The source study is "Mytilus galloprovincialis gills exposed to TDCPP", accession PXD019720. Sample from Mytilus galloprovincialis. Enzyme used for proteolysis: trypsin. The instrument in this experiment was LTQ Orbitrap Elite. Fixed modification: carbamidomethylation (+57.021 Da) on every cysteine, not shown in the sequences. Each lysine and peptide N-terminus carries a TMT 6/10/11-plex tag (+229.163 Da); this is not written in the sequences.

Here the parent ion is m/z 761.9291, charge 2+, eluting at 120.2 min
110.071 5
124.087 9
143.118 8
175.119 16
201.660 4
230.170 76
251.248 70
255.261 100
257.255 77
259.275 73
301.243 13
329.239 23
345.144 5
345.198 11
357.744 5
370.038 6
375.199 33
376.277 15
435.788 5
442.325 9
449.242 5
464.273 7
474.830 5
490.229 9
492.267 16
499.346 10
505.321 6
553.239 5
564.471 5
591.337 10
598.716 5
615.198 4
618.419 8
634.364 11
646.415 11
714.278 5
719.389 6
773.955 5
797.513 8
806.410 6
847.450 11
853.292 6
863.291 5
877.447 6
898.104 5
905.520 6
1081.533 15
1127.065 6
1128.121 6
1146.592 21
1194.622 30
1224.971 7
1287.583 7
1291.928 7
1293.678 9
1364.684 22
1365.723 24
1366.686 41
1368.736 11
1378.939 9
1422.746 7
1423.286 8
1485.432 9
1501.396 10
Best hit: VIGFAGDEEK (confidence 0.99)
Molecular formula: C63[13C]8H113N13[15N]2O21 | Mass error: -0.5 ppm | Backbone bonds with an ion: 8 of 9 | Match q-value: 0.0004 | Species: Mytilus galloprovincialis | Measured neutral mass: 1521.844 Da | Order not shown by the fragments: G6-D7
Fragment annotation:
110.071 5 unassigned
124.087 9 unassigned
143.118 8 unassigned
175.119 16 unassigned
201.660 4 unassigned
230.170 76 intact tag
251.248 70 unassigned
255.261 100 unassigned
257.255 77 unassigned
259.275 73 unassigned
301.243 13 a1+
329.239 23 b1+
345.144 5 unassigned
345.198 11 unassigned
357.744 5 unassigned
370.038 6 unassigned
375.199 33 unassigned
376.277 15 y1+
435.788 5 unassigned
442.325 9 b2+
449.242 5 unassigned
464.273 7 unassigned
474.830 5 unassigned
490.229 9 unassigned
492.267 16 unassigned
499.346 10 b3+
505.321 6 y2+
553.239 5 unassigned
564.471 5 unassigned
591.337 10 unassigned
598.716 5 unassigned
615.198 4 unassigned
618.419 8 a4+
634.364 11 y3+
646.415 11 b4+
714.278 5 unassigned
719.389 6 unassigned
773.955 5 unassigned
797.513 8 unassigned
806.410 6 y5+
847.450 11 unassigned
853.292 6 unassigned
863.291 5 unassigned
877.447 6 y6+
898.104 5 unassigned
905.520 6 unassigned
1081.533 15 y8+
1127.065 6 unassigned
1128.121 6 unassigned
1146.592 21 unassigned
1194.622 30 y9+
1224.971 7 unassigned
1287.583 7 unassigned
1291.928 7 unassigned
1293.678 9 unassigned
1364.684 22 unassigned
1365.723 24 unassigned
1366.686 41 unassigned
1368.736 11 unassigned
1378.939 9 unassigned
1422.746 7 unassigned
1423.286 8 unassigned
1485.432 9 unassigned
1501.396 10 unassigned